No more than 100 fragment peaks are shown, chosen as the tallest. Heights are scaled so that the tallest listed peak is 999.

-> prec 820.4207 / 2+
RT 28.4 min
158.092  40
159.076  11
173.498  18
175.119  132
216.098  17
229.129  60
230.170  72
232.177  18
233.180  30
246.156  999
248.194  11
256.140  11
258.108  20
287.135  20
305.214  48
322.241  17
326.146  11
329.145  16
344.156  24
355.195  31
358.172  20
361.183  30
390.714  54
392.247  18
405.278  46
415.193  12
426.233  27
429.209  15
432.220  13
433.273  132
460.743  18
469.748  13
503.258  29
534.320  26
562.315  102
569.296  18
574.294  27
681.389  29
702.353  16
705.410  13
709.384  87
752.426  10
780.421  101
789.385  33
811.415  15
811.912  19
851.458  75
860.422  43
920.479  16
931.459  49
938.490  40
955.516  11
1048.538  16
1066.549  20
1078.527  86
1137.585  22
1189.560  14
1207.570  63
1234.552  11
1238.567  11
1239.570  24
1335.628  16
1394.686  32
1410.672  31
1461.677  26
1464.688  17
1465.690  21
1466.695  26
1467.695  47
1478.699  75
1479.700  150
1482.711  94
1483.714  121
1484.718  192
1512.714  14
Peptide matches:
1. (tmtpro)-QEFAASQAAADAR | 99%
Chemical formula: C63[13C]7H111N19[15N]2O24 | Calculated monoisotopic mass: 1638.8286 Da | Error: -1.1 ppm | Intensity explained: 67% | Backbone bonds with an ion: 12 of 12 | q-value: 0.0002
Peak assignments:
| m/z | ion |
|---|---|
| 158.09 | y1-NH3 |
| 159.08 | AS internal |
| 175.12 | y1 |
| 216.10 | SQ internal |
| 229.13 | y2-NH3 |
| 246.16 | y2 |
| 258.11 | AAD internal |
| 287.14 | ASQ internal |
| 305.21 | tag ion |
| 329.15 | AAAD internal |
| 344.16 | y3-NH3 |
| 358.17 | AASQ internal |
| 361.18 | y3 |
| 405.28 | a1 |
| 415.19 | y4-NH3 |
| 432.22 | y4 |
| 433.27 | b1 |
| 503.26 | y5 |
| 534.32 | a2 |
| 562.32 | b2 |
| 574.29 | y6 |
| 681.39 | a3 |
| 702.35 | y7 |
| 709.38 | b3 |
| 752.43 | a4 |
| 780.42 | b4 |
| 789.39 | y8 |
| 811.42 | precursor-H2O²⁺ |
| 811.91 | precursor-NH3²⁺ |
| 851.46 | b5 |
| 860.42 | y9 |
| 920.48 | b6-H2O |
| 931.46 | y10 |
| 938.49 | b6 |
| 1048.54 | b7-H2O |
| 1066.55 | b7 |
| 1078.53 | y11 |
| 1137.59 | b8 |
| 1189.56 | y12-H2O |
| 1207.57 | y12 |
| 1394.69 | b11 |

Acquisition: Sample species: Rattus norvegicus. Conditions of this sample: material: whole brain. The sample was digested using trypsin. MS/MS on Orbitrap Fusion, fragmentation by HCD.